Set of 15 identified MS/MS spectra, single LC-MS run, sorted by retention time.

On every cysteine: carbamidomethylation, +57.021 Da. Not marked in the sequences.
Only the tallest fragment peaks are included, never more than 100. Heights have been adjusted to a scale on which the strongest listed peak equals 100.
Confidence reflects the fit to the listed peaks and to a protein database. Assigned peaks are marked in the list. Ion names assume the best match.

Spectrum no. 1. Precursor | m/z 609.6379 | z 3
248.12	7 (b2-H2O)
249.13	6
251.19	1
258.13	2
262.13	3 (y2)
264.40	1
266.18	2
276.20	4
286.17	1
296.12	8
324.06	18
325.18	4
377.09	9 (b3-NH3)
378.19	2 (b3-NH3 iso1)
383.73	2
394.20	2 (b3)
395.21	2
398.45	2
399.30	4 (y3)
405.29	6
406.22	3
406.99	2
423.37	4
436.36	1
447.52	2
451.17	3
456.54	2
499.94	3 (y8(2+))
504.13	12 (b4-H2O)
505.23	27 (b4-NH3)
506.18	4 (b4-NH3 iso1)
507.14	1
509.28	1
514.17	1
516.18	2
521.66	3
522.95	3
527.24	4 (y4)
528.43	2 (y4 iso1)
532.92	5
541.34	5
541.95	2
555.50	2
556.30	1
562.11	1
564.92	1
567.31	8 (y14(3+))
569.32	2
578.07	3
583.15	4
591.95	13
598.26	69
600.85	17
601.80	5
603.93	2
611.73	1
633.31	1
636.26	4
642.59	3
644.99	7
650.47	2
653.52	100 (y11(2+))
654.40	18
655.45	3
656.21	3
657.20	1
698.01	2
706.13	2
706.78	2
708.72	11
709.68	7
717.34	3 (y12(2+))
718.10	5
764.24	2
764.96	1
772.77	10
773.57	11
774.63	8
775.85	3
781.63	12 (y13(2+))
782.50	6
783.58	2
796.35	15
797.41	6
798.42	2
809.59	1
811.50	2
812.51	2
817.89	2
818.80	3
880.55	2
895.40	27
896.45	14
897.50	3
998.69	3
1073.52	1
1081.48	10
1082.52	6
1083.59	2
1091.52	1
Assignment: QHQQPPLSQQQQHSR [firm, 99%]
Error: -0.7 ppm | From protein: Uncharacterized protein (Tb08.5H5.480, Q57UJ2) | Residues: 1721-1735

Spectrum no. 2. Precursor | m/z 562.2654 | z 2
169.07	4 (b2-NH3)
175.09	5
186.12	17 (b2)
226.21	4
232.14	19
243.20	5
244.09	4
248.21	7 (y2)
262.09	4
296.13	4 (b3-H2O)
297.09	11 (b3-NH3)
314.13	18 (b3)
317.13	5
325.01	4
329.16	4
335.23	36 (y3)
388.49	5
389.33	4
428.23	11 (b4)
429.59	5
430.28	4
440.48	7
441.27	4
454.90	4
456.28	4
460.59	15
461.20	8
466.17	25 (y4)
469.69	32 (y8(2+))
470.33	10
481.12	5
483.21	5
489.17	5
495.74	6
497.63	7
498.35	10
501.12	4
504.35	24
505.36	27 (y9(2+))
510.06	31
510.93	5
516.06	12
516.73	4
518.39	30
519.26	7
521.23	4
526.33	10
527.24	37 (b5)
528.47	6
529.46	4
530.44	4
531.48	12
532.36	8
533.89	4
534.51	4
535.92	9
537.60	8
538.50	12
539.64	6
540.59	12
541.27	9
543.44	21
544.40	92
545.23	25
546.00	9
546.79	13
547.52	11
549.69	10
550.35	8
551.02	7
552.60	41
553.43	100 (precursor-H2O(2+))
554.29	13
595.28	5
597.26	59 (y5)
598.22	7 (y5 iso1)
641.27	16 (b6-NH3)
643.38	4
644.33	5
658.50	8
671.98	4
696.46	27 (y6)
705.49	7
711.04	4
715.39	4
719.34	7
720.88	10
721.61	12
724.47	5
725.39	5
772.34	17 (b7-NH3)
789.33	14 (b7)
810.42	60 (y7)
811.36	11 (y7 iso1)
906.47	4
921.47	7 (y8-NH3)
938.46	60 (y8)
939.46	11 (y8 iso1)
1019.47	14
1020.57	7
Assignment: NAQNVMMSTK [firm, 99%]
Error: +0.1 ppm | From protein: Archaic translocase outer mitochondrial membrane 40 (Tb09.211.1240, Q38E31) | Residues: 100-109

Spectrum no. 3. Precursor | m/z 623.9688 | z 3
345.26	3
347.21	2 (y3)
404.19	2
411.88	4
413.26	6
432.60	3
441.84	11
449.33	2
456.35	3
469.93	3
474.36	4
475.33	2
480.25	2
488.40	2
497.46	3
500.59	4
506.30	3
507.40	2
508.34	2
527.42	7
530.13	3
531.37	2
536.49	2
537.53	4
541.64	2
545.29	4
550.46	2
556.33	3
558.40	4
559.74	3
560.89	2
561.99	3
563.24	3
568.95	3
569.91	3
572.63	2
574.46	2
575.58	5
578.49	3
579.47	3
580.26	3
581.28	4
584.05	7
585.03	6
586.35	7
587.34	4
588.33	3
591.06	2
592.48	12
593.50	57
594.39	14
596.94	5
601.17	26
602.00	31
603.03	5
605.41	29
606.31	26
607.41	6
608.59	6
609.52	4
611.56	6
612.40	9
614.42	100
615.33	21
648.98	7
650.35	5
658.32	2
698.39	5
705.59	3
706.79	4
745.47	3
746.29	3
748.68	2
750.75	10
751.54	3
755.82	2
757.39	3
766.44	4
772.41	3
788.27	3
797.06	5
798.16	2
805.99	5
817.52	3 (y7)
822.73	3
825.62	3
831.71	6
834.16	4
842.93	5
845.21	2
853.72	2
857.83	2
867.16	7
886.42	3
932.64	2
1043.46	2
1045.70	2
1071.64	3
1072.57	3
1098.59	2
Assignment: HATREDDIDNEINSIK [good, 90%]
Error: -1.0 ppm

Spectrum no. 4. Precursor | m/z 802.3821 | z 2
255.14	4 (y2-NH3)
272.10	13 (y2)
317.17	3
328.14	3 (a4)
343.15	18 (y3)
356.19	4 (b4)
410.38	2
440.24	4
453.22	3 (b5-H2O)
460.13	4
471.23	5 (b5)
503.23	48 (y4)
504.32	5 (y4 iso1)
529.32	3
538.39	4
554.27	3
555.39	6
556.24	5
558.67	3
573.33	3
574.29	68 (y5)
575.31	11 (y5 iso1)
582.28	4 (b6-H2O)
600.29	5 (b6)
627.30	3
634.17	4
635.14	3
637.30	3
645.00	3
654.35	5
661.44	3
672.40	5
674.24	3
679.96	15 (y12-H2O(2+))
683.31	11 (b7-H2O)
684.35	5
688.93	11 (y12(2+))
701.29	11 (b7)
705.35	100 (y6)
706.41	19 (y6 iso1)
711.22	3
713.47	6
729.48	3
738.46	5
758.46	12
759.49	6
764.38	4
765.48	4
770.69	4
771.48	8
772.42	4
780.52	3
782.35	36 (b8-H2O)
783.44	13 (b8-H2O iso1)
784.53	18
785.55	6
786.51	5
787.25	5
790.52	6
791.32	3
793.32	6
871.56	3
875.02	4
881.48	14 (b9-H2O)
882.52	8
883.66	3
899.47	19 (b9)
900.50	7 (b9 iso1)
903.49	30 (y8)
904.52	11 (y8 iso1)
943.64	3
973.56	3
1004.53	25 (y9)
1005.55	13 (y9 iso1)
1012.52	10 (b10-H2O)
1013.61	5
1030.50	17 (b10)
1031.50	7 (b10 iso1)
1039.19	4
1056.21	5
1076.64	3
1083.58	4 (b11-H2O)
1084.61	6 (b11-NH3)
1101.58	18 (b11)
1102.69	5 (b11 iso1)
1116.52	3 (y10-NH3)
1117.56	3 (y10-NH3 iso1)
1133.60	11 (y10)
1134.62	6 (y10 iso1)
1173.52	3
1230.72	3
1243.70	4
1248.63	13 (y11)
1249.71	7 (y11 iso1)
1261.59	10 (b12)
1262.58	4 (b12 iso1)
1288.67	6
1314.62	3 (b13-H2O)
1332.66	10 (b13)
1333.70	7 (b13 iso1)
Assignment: AGVQDETVVMACAPR [firm, 99%]
Error: +0.1 ppm | From protein: Uncharacterized protein (Tb09.160.3220, Q38F80) | Residues: 1139-1153

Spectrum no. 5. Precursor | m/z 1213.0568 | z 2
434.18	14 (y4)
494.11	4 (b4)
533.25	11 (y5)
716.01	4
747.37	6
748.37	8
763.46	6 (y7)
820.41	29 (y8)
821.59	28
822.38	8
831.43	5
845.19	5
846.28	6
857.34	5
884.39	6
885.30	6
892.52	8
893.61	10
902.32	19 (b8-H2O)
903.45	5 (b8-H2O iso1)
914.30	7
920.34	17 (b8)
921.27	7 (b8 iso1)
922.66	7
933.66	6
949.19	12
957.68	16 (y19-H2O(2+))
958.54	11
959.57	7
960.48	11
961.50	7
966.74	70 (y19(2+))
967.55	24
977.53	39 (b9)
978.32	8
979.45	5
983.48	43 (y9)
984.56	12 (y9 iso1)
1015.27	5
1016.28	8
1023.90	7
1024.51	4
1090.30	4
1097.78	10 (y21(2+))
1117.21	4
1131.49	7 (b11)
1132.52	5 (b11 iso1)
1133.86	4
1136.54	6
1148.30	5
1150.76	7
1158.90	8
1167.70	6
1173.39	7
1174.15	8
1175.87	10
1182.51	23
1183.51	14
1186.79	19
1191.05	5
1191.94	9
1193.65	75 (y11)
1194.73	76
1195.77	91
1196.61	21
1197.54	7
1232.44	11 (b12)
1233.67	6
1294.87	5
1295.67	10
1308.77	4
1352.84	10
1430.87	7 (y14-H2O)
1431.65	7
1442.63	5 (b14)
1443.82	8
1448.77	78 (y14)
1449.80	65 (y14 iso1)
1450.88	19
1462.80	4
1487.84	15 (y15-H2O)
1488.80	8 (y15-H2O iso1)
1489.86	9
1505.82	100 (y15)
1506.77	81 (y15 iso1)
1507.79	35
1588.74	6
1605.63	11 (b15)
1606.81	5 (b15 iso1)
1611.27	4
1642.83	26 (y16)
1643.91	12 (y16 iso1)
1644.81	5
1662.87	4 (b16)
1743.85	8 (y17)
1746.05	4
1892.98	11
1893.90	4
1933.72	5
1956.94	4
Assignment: CAFDSTTHGPGTPLYGTEVGTTR [firm, 99%]
Error: -1.0 ppm | From protein: Mitochondrial processing peptidase, beta subunit, putative (Tb05.28F8.230, Q57W51) | Residues: 177-199

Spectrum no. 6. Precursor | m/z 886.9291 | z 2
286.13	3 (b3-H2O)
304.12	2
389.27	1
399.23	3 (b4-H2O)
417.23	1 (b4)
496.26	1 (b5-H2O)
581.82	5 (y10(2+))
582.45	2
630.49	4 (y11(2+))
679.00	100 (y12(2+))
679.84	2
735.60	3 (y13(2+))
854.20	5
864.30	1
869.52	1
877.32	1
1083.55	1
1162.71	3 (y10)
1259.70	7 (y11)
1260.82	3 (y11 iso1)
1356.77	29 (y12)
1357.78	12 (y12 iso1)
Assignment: MATLPPPPEEYGSEVR [good, 90%]
Error: -0.8 ppm | From protein: Treble clef zinc finger domain-containing protein (TB927.1.1730, Q4GZ46) | Residues: 450-465

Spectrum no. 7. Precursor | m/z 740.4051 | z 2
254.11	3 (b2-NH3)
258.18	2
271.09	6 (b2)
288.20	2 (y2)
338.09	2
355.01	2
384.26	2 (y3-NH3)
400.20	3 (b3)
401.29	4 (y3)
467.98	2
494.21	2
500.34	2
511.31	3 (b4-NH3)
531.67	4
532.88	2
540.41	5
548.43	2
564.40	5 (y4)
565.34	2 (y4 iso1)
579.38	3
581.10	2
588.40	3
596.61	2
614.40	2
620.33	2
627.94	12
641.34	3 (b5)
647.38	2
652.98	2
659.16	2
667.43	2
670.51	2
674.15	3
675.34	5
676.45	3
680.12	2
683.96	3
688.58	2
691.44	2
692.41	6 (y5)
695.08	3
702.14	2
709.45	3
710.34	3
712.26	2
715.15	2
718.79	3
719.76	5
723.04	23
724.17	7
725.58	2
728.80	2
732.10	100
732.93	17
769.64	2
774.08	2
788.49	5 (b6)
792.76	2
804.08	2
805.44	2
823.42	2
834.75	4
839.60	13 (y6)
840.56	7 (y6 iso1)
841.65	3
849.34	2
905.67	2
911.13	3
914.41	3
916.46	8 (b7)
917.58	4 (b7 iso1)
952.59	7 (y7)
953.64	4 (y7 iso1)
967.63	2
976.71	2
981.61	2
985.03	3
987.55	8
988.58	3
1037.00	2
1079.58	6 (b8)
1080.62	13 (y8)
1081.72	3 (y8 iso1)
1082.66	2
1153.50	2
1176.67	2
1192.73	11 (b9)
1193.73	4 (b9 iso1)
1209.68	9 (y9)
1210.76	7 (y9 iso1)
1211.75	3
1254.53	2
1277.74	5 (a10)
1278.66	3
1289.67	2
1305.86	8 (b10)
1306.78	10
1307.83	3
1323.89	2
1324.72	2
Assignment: NREQLFQYLIR [firm, 99%]
Error: -2.5 ppm | From protein: Complex 1 LYR protein domain-containing protein (Tb10.61.1790, Q388C0) | Residues: 419-429

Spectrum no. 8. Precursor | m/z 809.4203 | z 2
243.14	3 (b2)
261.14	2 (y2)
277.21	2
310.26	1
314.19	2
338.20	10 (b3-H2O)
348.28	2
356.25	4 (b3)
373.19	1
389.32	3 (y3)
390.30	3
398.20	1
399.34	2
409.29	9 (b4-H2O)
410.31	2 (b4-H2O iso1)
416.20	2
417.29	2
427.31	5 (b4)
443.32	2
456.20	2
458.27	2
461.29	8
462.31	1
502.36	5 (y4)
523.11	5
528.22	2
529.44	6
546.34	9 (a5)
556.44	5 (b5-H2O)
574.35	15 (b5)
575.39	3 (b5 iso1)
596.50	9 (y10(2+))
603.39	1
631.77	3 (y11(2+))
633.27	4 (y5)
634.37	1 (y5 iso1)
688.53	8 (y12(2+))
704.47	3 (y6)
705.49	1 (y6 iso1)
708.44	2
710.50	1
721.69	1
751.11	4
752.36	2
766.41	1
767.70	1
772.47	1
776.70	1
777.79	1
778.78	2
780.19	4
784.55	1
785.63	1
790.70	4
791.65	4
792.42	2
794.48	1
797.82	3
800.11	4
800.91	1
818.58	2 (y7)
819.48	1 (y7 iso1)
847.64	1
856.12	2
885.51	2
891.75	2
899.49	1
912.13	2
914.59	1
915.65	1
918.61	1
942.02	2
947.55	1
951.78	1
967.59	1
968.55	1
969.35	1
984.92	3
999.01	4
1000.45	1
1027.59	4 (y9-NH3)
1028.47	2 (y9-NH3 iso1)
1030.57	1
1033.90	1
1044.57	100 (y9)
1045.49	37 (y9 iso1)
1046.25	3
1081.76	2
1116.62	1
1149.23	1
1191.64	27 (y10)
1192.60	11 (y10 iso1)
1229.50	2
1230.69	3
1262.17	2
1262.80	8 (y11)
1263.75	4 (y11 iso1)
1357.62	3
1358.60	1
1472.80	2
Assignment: ELLAFPENAMLQNK [firm, 99%]
Error: +1.7 ppm | From protein: Uncharacterized protein (Tb09.211.1880, Q38DW6) | Residues: 497-510

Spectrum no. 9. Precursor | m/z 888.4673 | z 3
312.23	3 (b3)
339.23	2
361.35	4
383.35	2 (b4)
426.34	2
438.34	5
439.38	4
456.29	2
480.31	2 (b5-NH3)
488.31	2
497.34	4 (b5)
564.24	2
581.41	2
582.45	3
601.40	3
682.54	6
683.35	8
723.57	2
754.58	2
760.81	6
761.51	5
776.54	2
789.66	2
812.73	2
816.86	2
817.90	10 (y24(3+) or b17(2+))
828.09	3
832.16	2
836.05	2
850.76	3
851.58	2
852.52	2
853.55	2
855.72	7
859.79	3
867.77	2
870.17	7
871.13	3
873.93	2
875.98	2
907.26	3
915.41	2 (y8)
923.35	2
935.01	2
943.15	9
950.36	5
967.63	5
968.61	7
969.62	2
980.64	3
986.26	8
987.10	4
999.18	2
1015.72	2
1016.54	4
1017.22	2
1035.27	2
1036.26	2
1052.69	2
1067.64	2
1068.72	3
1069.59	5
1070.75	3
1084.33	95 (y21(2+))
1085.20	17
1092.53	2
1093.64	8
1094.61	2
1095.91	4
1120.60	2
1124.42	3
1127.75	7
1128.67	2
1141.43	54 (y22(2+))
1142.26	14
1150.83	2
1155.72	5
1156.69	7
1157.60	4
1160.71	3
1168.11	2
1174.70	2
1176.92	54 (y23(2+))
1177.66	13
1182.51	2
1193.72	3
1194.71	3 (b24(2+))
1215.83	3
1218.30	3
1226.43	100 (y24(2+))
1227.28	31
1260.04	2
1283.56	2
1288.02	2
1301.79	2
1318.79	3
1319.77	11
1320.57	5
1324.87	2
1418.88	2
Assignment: VIVANPVSALLESGADPDEKPVEGEK [good, 90%]
Error: +3.7 ppm | From protein: Uncharacterized protein (Tb07.13M20.300, Q57YB5) | Residues: 583-608

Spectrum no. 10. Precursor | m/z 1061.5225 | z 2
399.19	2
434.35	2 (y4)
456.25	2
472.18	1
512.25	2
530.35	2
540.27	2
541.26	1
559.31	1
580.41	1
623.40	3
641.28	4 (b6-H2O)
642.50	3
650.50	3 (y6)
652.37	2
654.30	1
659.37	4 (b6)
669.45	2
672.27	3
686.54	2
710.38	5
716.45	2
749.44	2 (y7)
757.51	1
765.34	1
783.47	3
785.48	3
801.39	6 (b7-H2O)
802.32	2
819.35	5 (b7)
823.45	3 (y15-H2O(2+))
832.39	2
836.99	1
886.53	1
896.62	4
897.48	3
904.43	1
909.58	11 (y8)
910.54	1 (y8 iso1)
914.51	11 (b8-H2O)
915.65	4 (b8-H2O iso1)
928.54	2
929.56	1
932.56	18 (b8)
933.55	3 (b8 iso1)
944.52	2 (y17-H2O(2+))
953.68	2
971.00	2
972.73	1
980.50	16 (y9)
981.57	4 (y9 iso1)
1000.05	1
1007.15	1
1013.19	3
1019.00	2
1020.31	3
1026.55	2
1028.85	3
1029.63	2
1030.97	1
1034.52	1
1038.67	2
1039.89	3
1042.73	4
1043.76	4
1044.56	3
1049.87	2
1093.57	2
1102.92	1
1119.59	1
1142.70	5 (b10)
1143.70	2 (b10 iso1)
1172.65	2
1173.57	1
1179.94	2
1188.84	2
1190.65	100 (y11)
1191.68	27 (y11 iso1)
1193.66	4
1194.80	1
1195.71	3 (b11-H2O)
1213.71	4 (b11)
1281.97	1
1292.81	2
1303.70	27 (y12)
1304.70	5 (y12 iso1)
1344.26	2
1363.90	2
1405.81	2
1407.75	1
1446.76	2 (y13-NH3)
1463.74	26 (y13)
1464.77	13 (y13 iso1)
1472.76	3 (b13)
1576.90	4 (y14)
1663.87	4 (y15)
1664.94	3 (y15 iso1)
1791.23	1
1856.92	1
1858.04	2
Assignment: TDLESLCLPIACVSETSVK [firm, 99%]
Error: -1.4 ppm | From protein: G domain-containing protein (Tb11.03.0660, Q387K3) | Residues: 236-254

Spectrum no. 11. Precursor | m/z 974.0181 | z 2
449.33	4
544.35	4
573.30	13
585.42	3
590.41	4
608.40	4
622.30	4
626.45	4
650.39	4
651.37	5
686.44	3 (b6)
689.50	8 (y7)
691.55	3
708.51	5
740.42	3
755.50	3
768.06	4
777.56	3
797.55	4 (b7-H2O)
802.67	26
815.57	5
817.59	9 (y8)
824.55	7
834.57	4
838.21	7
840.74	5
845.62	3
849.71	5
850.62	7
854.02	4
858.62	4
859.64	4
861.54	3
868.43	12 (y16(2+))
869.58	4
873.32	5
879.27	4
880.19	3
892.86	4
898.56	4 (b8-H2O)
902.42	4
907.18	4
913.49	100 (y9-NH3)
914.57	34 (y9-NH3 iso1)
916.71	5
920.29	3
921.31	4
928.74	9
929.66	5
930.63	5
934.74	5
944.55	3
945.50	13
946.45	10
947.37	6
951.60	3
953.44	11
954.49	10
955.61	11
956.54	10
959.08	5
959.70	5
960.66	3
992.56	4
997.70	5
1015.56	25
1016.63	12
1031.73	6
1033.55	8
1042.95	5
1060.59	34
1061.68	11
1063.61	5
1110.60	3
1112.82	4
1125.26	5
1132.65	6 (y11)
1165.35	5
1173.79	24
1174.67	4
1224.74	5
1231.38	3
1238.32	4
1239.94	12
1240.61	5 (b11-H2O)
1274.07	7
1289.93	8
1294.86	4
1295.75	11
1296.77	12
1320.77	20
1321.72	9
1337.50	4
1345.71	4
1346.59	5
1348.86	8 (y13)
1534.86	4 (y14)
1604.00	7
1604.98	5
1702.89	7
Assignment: LVSLWSETTLQAEAAVTK [good, 90%]
Error: -7.4 ppm | From protein: Uncharacterized protein (Tb11.47.0024, Q387C7) | Residues: 185-202

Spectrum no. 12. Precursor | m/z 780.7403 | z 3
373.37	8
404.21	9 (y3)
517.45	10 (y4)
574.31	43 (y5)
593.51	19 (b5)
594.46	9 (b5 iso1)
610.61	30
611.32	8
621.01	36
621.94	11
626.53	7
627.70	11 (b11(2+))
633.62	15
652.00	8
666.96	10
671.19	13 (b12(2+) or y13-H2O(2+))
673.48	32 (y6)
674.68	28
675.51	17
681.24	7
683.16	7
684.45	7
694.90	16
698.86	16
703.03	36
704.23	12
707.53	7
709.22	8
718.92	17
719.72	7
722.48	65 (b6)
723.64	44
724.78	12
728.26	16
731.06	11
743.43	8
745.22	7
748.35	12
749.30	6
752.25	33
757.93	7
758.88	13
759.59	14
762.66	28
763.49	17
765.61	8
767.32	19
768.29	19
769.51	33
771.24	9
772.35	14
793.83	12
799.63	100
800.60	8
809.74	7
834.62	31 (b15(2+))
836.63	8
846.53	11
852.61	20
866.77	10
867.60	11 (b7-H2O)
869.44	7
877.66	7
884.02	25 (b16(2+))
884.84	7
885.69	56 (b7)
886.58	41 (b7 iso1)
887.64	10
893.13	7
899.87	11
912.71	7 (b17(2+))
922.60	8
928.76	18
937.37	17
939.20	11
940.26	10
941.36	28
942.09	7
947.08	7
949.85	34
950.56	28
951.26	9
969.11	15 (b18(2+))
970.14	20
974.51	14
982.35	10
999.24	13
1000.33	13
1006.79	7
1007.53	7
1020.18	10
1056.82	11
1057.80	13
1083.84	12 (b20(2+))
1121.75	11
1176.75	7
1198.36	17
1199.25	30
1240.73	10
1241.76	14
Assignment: YLTQSEYPALSSIDVVGLQTR [firm, 99%]
Error: -0.8 ppm | From protein: Methyltransferase (Tb11.02.5100, Q384U7) | Residues: 73-93

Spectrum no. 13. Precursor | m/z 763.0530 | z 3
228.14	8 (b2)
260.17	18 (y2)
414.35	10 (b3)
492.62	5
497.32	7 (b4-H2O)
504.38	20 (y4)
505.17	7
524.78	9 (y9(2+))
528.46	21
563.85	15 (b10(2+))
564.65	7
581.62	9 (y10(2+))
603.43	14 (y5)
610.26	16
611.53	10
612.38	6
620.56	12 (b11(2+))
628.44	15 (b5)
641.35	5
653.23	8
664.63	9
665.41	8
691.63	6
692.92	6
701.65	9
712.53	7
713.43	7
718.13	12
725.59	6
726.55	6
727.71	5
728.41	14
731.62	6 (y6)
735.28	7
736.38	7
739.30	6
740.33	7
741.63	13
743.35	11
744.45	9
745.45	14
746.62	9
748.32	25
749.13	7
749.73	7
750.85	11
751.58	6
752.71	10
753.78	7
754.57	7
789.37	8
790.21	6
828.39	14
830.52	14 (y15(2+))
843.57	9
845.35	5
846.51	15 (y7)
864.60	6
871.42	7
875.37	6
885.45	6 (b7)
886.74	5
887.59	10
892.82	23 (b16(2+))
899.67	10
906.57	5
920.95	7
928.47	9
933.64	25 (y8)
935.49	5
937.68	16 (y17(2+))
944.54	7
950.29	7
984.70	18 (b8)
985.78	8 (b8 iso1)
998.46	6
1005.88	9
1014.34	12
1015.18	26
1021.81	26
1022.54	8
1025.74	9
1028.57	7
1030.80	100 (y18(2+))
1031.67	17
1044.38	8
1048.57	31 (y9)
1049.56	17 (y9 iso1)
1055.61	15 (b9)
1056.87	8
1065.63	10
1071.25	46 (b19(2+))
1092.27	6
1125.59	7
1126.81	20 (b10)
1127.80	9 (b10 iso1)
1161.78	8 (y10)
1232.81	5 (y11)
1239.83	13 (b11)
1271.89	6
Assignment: NIWTIEQVAALDSDQVDELK [firm, 99%]
Error: -0.3 ppm | From protein: Uncharacterized protein (Tb09.160.2250, Q38FG8) | Residues: 69-88

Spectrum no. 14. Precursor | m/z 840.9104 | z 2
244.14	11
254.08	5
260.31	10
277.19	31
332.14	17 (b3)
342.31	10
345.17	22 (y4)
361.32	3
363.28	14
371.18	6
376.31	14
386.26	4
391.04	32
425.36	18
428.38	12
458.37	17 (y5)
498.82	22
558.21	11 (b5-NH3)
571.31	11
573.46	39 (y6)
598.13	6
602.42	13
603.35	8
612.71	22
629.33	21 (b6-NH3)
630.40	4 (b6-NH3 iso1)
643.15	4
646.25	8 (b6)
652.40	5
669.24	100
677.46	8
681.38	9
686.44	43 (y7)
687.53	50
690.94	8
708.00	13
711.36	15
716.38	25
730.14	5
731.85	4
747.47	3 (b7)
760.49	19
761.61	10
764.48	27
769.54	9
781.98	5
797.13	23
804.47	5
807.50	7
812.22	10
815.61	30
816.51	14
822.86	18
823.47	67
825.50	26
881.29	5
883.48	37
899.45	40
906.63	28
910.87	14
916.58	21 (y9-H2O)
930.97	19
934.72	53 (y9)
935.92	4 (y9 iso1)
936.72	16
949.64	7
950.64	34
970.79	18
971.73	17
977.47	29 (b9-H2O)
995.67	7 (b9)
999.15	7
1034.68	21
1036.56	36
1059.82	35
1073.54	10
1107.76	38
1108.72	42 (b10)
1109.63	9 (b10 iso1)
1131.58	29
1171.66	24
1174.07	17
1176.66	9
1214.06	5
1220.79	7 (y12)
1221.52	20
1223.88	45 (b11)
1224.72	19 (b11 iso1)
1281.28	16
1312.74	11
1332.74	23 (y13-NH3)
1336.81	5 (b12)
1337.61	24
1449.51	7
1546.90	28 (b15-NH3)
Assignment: EAMENATTFLDLLGGV [firm, 99%]
Error: -0.8 ppm | From protein: Large ribosomal subunit protein bL21m (Tb07.5F10.440, Q57UP4) | Residues: 173-188

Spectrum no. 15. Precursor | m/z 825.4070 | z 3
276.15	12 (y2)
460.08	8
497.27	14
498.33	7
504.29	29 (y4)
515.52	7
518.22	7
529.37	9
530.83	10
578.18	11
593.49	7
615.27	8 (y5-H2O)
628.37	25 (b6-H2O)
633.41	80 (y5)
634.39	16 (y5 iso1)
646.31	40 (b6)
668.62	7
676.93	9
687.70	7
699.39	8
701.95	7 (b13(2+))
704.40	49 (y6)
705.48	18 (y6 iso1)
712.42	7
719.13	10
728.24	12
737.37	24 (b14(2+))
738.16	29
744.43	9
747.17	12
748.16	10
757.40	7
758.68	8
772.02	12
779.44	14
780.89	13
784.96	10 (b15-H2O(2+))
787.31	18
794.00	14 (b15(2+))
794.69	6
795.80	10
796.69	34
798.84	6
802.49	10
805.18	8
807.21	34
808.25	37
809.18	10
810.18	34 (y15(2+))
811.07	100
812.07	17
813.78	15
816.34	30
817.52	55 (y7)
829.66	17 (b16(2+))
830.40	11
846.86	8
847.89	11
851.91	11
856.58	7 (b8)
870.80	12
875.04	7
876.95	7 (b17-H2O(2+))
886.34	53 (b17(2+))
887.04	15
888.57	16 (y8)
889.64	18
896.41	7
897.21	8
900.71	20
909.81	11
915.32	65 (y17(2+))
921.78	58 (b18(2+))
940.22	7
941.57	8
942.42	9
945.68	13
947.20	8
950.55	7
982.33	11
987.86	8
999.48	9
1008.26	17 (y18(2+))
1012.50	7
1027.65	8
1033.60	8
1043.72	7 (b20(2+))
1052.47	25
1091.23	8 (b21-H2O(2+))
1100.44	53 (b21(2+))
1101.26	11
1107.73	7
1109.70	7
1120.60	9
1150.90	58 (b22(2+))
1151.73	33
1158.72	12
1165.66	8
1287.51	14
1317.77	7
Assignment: AAVMSWPLCEAADALALAEDLTR [good, 90%]
Error: +0.4 ppm | From protein: Aminotransferase class I/classII large domain-containing protein (Tb10.70.4120, Q38BR5) | Residues: 130-152

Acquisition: The sample derives from Trypanosoma brucei brucei TREU927. The sample: strain: TREU927; material: affinity-purified mitoribosomal small subunit assembly intermediate. Cleaved with trypsin. Tandem mass spectra were obtained on LTQ Orbitrap Elite. Fragment tolerance: 0.5 m/z.